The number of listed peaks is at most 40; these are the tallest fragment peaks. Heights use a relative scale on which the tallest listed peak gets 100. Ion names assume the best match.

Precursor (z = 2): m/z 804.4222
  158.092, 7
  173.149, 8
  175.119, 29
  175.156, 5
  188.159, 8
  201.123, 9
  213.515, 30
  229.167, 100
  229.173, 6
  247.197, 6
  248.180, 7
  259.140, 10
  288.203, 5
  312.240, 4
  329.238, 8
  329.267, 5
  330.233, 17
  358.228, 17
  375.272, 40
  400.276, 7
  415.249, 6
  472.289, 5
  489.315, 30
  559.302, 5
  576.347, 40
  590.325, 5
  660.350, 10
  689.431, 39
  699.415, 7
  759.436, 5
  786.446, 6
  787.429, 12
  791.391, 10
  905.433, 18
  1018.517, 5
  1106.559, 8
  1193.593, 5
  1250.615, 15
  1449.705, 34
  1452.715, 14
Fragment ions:
* 158.092 = y1-NH3
* 175.119 = y1
* 259.140 = y2-NH3
* 330.233 = a1
* 358.228 = b1
* 415.249 = b2
* 559.302 = b4
* 590.325 = y6
* 660.350 = b5
* 791.391 = b6
* 905.433 = b7
* 1018.517 = b8
* 1106.559 = y11
* 1193.593 = y12
* 1250.615 = y13
Peptide matches:
* [+229.1629]-QGSGTMNLGGSLTR (firm)
Modified residues: a TMT 6/10/11-plex tag on the N-terminus
Calculated monoisotopic mass: 1606.8300 Da
Error: -0.1 ppm
Backbone bonds with an ion: 9 of 13
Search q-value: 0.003
Neutral mass: 1606.830 Da

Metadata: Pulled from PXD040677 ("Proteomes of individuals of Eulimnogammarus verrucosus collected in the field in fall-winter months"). Experimental condition: organism: Eulimnogammarus verrucosus; material: whole body; setting: lake littoral, field collected. The proteins underwent trypsin digestion. Note that the instrument was Q Exactive HF. Charge deconvolution was applied to those fragments whose charge was readable.